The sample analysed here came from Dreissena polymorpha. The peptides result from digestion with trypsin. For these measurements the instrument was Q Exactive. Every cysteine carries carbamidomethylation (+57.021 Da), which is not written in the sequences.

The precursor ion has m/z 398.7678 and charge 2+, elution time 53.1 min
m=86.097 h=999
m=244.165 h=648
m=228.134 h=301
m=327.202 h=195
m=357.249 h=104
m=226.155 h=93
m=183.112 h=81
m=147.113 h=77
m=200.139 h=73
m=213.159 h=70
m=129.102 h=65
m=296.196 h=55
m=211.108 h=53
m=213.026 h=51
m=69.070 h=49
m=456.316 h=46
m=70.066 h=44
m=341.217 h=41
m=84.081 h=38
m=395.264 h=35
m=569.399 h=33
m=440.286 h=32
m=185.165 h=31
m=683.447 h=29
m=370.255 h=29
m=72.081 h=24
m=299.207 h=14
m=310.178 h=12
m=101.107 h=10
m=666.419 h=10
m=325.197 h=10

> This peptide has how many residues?
The peptide has 7 residues.

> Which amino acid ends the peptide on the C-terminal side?
Lysine, symbol K.

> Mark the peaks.
147.113 is y1, 244.165 is y2, 357.249 is y3, 456.316 is y4, 569.399 is y5, 683.447 is y6, 228.134 is b2, 341.217 is b3, 440.286 is b4, 129.102 is y1-18, 226.155 is y2-18, 666.419 is y6-17, 211.108 is b2-17, 200.139 is a2, 185.165 is int. IV-28, 213.159 is int. IV, 327.202 is int. NIV, 70.066 is immonium P, 72.081 is immonium V, 84.081 is immonium K-17, 86.097 is immonium L/I, 101.107 is immonium K

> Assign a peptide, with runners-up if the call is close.
INIVIPK
ID confidence: 0.99

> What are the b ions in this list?
b2, b3 and b4.

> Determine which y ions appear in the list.
y1, y2, y3, y4, y5 and y6.

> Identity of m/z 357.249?
m/z 357.249 is identified as y3, representing the last 3 residues (IPK), charge 1+.

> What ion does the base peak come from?
It is immonium L/I at m/z 86.097: the immonium ion of leucine or isoleucine.